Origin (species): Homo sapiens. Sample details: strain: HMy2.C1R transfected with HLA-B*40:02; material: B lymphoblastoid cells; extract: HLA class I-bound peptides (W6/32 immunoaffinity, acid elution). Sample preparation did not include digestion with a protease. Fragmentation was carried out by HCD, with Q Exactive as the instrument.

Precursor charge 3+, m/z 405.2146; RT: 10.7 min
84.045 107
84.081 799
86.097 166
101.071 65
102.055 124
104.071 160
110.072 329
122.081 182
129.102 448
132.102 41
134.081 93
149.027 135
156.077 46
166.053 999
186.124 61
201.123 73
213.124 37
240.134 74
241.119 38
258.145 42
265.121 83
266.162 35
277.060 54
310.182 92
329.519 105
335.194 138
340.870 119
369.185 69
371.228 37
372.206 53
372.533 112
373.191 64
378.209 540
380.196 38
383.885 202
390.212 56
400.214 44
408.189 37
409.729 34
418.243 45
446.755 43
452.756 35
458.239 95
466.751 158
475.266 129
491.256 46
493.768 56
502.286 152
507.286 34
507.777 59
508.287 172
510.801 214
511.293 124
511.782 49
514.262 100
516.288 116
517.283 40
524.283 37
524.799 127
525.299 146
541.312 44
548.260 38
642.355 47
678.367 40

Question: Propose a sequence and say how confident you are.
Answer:
- KEIHKAQNVM[+15.9949] [0.90]

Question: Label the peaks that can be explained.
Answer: 166.053 y1; 265.121 y2; 258.145 b2; 371.228 b3; 508.287 b4; 418.243 b7 2+; 475.266 b8 2+; 524.799 b9 2+; 201.123 y2-CH4SO; 514.262 y5-CH4SO; 642.355 y6-CH4SO; 240.134 b2-H2O; 241.119 b2-NH3; 491.256 b4-NH3; 310.182 b5-NH3 2+; 409.729 b7-NH3 2+; 466.751 b8-NH3 2+; 516.288 b9-NH3 2+; 383.885 precursor-CH4SO 3+; 84.045 imm E-H2O; 84.081 imm K-NH3; 86.097 imm L/I; 101.071 imm Q; 102.055 imm E; 110.072 imm H; 525.299 b9 2+ iso1